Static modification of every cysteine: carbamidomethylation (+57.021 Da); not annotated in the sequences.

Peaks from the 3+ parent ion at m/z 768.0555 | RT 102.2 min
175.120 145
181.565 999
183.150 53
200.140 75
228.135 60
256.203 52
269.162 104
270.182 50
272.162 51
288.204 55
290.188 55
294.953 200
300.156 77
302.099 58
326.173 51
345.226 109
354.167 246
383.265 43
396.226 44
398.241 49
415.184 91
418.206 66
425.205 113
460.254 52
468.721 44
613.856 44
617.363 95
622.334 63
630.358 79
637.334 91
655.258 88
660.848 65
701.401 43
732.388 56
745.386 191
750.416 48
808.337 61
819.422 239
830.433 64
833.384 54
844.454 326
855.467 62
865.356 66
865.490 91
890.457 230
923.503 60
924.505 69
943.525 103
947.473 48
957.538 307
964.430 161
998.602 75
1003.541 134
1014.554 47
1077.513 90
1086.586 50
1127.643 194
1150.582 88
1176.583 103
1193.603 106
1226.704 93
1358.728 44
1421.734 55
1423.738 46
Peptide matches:
  [Gln->pyro-Glu]-QELADDLITK[Acetyl]M[Oxidation]LASDESLLR: confident
PTMs: cyclisation to pyroglutamate on the N-terminus, acetylation on K10 and oxidation on M11 | Molecular formula: C98H164N24O37S | Calculated mass: 2301.1410 Da | Precursor mass error: +1.6 ppm | Intensity explained: 29% | Protein: 26S proteasome regulatory subunit RPN2 (RPN2, P32565) | Precursor neutral mass: 2301.145 Da | Order taken from the database: Q1-L3, E16-L18
Ion assignments: y1+ (175.120), y2+ (288.204), y5+ (617.363), y6+ (732.388), y7+ (819.422), y8+ (890.457), y9+ (1003.541), y10+ (1150.582), y11++ (660.848), y12+ (1421.734), b3+ (354.167), b4+ (425.205), b6+ (655.258), y10-CH4SO+ (1086.586), a3+ (326.173), int(LAS) (272.162), int(LAD) (300.156), int(ADD) (302.099), int(LADD) (415.184)

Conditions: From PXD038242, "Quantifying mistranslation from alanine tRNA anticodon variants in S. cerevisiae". The sample is from Saccharomyces cerevisiae. Conditions of this sample: material: cells; medium: medium lacking leucine and uracil. The peptides result from digestion with trypsin. Data were collected with HCD fragmentation on Orbitrap Eclipse.